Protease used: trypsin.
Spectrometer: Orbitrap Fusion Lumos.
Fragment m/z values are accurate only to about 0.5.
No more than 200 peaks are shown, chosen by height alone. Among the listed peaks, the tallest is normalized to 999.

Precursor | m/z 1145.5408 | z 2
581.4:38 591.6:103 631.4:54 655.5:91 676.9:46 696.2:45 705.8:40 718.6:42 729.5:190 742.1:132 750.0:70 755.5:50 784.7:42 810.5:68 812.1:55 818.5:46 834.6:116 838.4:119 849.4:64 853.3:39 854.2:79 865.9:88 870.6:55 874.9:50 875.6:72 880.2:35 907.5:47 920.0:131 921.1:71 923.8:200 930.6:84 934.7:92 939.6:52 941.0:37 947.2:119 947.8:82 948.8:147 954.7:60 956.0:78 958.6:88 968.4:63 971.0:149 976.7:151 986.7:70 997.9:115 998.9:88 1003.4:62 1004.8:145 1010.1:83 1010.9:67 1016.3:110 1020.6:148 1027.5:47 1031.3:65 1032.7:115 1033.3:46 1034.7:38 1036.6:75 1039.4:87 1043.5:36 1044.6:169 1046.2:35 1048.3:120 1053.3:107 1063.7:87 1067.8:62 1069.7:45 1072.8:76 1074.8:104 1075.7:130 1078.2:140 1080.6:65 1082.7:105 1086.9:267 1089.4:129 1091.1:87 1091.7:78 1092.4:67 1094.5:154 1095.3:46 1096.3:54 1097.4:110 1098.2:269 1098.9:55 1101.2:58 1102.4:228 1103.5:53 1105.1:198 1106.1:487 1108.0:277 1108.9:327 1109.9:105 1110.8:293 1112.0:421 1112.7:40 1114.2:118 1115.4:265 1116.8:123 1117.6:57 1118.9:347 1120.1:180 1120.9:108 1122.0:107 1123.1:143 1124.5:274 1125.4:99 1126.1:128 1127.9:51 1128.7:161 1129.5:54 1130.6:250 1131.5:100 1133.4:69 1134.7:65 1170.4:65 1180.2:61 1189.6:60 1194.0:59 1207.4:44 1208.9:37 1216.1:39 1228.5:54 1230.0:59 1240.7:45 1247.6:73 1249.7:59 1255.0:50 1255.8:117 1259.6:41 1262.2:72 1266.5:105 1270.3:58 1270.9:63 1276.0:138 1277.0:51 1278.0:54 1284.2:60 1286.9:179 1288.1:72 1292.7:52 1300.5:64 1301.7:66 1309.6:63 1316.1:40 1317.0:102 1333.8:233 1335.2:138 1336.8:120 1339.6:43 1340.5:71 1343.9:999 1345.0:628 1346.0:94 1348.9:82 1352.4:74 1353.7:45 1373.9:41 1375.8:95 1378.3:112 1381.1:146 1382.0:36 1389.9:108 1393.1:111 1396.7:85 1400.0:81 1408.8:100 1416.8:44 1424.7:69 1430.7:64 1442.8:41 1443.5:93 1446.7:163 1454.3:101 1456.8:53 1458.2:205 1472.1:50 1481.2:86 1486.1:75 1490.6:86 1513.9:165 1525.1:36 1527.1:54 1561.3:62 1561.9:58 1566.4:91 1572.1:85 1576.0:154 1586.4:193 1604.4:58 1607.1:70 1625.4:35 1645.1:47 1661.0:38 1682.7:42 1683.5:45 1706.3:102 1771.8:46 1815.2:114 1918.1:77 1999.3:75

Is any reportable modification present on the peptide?
No, none to report.

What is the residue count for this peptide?
The peptide is 20 residues long.

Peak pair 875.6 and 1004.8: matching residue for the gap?
They sit 129.2 apart, and that matches glutamate (E) (residue mass 129.0).

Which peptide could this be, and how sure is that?
#1 AFKEDQDIPIEEEDANAVEK - firm

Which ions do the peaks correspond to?
591.6 b5 | 631.4 y6 | 834.6 b7 | 875.6 y8 | 930.6 b8-NH3 | 947.8 b8 | 986.7 y9-H2O | 1004.8 y9 | 1044.6 b9 | 1286.9 b11 | 1343.9 y12 | 1345.0 y12 isotope | 1572.1 y14 | 1815.2 y16

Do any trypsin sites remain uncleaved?
1 left uncut: after K3.

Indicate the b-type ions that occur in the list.
b5, b7, b8, b9 and b11.

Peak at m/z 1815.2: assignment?
The ion y16 gives the peak at m/z 1815.2; it corresponds to the last 16 residues (DQDIPIEEEDANAVEK), charge 1+.